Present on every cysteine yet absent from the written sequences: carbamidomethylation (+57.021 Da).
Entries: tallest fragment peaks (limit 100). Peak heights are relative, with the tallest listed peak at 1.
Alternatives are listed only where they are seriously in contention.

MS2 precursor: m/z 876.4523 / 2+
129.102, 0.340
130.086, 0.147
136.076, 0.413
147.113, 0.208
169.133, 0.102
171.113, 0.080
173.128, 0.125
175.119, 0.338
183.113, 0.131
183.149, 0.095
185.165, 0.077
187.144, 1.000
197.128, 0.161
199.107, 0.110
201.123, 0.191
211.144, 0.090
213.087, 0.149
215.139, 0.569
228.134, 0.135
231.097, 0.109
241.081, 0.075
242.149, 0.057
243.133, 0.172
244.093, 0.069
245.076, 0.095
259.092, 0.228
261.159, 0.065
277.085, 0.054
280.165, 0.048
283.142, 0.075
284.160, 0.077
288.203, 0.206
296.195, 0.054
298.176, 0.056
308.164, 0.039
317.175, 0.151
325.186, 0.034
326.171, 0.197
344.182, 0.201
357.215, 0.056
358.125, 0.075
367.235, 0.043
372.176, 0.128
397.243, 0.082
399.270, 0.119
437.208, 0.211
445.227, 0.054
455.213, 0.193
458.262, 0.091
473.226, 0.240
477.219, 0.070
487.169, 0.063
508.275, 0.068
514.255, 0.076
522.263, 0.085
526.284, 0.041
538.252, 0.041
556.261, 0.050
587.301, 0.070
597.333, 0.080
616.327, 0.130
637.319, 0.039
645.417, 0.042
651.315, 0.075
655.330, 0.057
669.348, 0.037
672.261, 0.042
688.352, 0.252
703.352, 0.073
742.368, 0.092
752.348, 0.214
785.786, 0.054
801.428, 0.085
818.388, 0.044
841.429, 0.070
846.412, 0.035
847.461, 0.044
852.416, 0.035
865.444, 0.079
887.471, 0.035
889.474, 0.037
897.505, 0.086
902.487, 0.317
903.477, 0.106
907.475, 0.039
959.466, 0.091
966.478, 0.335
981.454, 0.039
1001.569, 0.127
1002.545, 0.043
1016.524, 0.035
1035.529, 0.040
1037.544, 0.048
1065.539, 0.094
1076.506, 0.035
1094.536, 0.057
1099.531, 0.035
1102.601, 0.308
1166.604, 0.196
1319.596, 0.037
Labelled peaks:
129.102 → y1-H2O
130.086 → y1-NH3
147.113 → y1
187.144 → a2
197.128 → b2-H2O
215.139 → b2
326.171 → b3-H2O
344.182 → b3
357.215 → y3-H2O
372.176 → internal IEE
445.227 → a4
455.213 → b4-H2O
458.262 → y4-CH4SO
473.226 → b4
522.263 → y4
587.301 → y5-CH4SO
651.315 → y5
669.348 → b6-H2O
688.352 → y6-CH4SO
752.348 → y6
865.444 → y7
887.471 → b8
902.487 → y8-CH4SO
966.478 → y8
1065.539 → y9
1102.601 → y10-CH4SO
1166.604 → y10
Top hit: TIEELTVTITEM[Oxidation]EVK, very strong
Mods: oxidation on M12
Chemical formula: C75H130N16O29S
Theoretical neutral mass: 1750.8910 Da
Bonds covered: 11 of 14
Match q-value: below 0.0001
Measured neutral mass: 1750.890 Da
Residues the ladder does not order: T1-I2, M12-V14

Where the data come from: Sample source (organism): Schistosoma mansoni. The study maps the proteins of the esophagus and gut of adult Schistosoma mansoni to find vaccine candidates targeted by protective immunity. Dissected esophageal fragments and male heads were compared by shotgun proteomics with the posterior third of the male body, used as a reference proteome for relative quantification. Recorded for this sample: material: male head; time: adult, 45 days after mouse infection; sex: male. The peptides result from digestion with trypsin.